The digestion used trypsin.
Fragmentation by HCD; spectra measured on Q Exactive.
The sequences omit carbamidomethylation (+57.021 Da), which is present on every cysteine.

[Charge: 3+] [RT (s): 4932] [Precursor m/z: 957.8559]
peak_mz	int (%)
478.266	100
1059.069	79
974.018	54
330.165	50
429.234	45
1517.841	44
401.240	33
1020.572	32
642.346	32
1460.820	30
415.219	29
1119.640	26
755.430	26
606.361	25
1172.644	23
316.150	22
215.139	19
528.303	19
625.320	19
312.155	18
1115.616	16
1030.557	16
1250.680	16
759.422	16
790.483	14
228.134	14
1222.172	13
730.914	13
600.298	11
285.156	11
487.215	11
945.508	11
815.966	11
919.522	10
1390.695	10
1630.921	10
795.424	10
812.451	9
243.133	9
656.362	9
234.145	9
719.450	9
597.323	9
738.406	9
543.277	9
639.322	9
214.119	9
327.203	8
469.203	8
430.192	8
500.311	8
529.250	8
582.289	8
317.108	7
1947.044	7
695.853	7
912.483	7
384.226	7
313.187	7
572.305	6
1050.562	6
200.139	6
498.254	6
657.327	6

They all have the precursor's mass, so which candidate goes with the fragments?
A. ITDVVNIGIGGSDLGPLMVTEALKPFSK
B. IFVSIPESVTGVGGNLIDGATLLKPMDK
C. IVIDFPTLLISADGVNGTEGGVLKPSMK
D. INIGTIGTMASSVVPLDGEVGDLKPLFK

A, i.e. ITDVVNIGIGGSDLGPLMVTEALKPFSK.

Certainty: confident
Fragment ions:
234.145 → y2 +SK
478.266 → y4 +PF
606.361 → y5 +K
719.450 → y6 +L
790.483 → y7 +A
919.522 → y8 +E
1020.572 → y9 +T
1119.640 → y10 +V
1250.680 → y11 +M
1460.820 → y13 +PL
730.914 → y13^2
1517.841 → y14 +G
759.422 → y14^2
1630.921 → y15 +L
815.966 → y15^2
945.508 → y18^2 +GSD
974.018 → y19^2 +G
1030.557 → y20^2 +I
1059.069 → y21^2 +G
1115.616 → y22^2 +I
1172.644 → y23^2 +N
1222.172 → y24^2 +V
215.139 → b2 +IT
330.165 → b3 +D
429.234 → b4 +V
528.303 → b5 +V
642.346 → b6 +N
755.430 → b7 +I
812.451 → b8 +G
1050.562 → y21-NH3^2
312.155 → b3-H2O
625.320 → b6-NH3
738.406 → b7-NH3
795.424 → b8-NH3
401.240 → a4
500.311 → a5
200.139 → internal-NI-CO
214.119 → internal-VN
228.134 → internal-NI
285.156 → internal-NIG
313.187 → internal-VVN
316.150 → internal-TDV
317.108 → internal-GGSD
327.203 → internal-VNI
384.226 → internal-VNIG
415.219 → internal-TDVV